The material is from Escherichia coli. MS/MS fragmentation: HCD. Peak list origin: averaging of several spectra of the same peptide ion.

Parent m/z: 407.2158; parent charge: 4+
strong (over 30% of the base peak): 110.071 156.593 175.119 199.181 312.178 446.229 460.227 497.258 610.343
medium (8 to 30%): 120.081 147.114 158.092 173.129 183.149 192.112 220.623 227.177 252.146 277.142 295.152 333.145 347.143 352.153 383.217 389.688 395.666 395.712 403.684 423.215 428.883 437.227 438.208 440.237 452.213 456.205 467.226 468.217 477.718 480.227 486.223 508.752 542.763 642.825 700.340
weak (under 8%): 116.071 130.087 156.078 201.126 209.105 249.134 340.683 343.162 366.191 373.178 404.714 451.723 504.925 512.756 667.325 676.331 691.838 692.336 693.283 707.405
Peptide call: LIDSIIPEPLGGAHR, carrying a potassium ion in place of a proton (+37.956 Da) at an undetermined site
Probability: 0.99
Could also be: nothing close
Peak identities: imm(H) at 110.071; y2(2+) at 156.593; y1-NH3 at 158.092; int SI-CO at 173.129; y1 at 175.119; y3(2+) at 192.112; a2 at 199.181; int SI at 201.126; int AH at 209.105; y4(2+) at 220.623; b2 at 227.177; y5(2+) at 249.134; y2-NH3 at 295.152; y2 at 312.178; y3-NH3 at 366.191; y3 at 383.217; y4-NH3 at 423.215; y12(3+) at 428.883; y4 at 440.237; y13(3+) at 467.226; y9-NH3(2+) at 477.718; y5-NH3 at 480.227; y9(2+) at 486.223; y5 at 497.258; y14(3+) at 504.925; y10(2+) at 542.763; y6 at 610.343; y12(2+) at 642.825; y13-NH3(2+) at 691.838; y13-NH3(2+) iso1 at 692.336; y13(2+) at 700.340; y7 at 707.405